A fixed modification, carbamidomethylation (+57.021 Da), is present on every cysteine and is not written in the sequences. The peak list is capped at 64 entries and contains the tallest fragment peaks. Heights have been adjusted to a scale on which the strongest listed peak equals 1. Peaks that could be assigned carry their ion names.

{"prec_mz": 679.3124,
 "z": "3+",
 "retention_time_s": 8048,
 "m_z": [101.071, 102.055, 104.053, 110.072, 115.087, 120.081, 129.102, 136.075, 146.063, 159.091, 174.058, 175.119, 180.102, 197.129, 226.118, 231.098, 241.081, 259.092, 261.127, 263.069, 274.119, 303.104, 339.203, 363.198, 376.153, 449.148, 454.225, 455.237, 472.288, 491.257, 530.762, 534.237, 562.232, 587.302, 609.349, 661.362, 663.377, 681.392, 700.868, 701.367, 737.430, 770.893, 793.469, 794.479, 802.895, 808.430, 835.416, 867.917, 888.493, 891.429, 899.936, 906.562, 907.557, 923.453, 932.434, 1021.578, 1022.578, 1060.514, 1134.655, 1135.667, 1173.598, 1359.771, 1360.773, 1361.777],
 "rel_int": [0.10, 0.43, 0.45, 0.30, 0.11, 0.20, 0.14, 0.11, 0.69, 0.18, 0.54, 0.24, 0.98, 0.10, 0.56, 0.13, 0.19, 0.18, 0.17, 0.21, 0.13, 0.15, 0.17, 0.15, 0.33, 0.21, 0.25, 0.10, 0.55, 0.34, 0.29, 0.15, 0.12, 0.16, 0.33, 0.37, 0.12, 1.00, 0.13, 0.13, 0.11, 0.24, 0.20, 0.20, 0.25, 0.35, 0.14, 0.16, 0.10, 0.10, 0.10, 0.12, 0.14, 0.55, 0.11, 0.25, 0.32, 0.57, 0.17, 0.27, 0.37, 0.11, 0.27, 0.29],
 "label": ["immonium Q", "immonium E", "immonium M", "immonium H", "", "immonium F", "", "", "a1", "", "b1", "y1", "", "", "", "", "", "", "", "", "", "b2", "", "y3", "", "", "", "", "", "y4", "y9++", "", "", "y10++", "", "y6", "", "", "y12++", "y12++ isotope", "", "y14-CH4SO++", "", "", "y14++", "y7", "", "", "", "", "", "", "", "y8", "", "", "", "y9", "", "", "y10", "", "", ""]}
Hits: {"[+42.0106]-MEEGM[+15.9949]NILHDFGIQSTR": 0.99}
Modified residues: acetylation on the N-terminus and oxidation on M5
Formula: C85H134N24O30S2
Theoretical neutral mass: 2034.9139 Da
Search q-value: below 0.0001
Source protein: Glucose-6-phosphatase catalytic subunit 1 (G6pc1, P35576)
Position in protein: 1-17
Organism: Mus musculus
Order not fixed by the main ion series: G4-M5, N6-I7, G12-I13, S15-T16
Likely also present: IM[+15.9949]DWLPQIDLLAHPSIR, charge 3, m/z 678.70; its peaks: 261.127 [b2], 376.153 [b3], 472.288 [y4], 562.232 [b4], 609.349 [y5], 793.469 [y7], 1021.578 [y9], 1134.655 [y10], 1359.771 [y12]

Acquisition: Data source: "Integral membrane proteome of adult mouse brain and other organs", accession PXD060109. Origin (species): Mus musculus. Recorded for this sample: genotype: wild type; material: kidney; extract: integral membrane fraction (carbonate-extracted); time: adult. The protein sample was treated with trypsin for digestion.